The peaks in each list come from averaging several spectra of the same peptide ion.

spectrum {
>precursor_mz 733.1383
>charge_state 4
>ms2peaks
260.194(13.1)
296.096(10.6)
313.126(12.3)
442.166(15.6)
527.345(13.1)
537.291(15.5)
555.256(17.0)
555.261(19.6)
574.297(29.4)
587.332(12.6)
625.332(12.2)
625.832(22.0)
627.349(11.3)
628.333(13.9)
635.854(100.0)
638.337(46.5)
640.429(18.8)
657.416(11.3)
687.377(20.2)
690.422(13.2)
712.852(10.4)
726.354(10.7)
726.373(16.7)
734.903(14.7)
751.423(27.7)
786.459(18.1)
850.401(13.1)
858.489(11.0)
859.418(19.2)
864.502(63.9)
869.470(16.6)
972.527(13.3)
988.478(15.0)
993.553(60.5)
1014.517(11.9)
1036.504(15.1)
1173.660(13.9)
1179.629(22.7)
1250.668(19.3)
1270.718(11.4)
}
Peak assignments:
y2 260.194
y5 527.345
y6 640.429
y10 1173.660
y10++ 587.332
y11 1270.718
y11++ 635.854
y13++ 734.903
y11-NH3++ 627.349
Best hit: AVETVAAGHC[+57.0215]TPPGLPTPPIYC[+57.0215]IGPLIK
Posterior probability: 60%
Next best: none

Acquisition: The sample was taken from Zea mays. Method used for fragmentation: CID.